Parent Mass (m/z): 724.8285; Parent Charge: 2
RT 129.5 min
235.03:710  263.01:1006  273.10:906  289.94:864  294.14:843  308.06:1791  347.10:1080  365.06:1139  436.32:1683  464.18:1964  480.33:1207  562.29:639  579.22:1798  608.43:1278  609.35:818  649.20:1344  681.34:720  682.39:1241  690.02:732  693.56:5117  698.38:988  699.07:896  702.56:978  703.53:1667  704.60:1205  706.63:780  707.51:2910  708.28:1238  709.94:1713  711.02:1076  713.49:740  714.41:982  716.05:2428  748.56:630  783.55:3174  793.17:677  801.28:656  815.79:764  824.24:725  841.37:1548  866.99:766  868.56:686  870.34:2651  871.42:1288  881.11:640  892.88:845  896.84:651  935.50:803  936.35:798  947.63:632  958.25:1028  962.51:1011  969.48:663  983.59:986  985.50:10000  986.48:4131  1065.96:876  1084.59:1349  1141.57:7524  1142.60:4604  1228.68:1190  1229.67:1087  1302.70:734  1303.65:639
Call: [Carbamidomethyl]-YSGVDFDQWFK
Confidence in the match: leaning, 80%
Alternatives: nothing close
Measured neutral mass: 1447.642 Da
Peak identities: 985.50: y7; 1141.57: y9; 1142.60: y9+i; 986.48: y7+i; 870.34: y6; 716.05: prec-H2O²⁺; 464.18: b4; 579.22: b5; 308.06: b2; 841.37: b7; 1084.59: y8; 871.42: y6+i; 608.43: y4; 480.33: y3; 1228.68: y10; 365.06: b3; 1229.67: y10+i; 347.10: b3-H2O; 698.38: a6; 294.14: y2; 1302.70: b10; 969.48: b8; 1303.65: b10+i

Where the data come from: The sample was taken from Bacillus subtilis subsp. subtilis str. 168. Sample conditions: strain: 168 trp+; material: cells; extract: Lys-C digest; method: LTQ Orbitrap Elite, CID. The fragmentation method was CID. The fragment scans are low resolution (about ±0.5 m/z).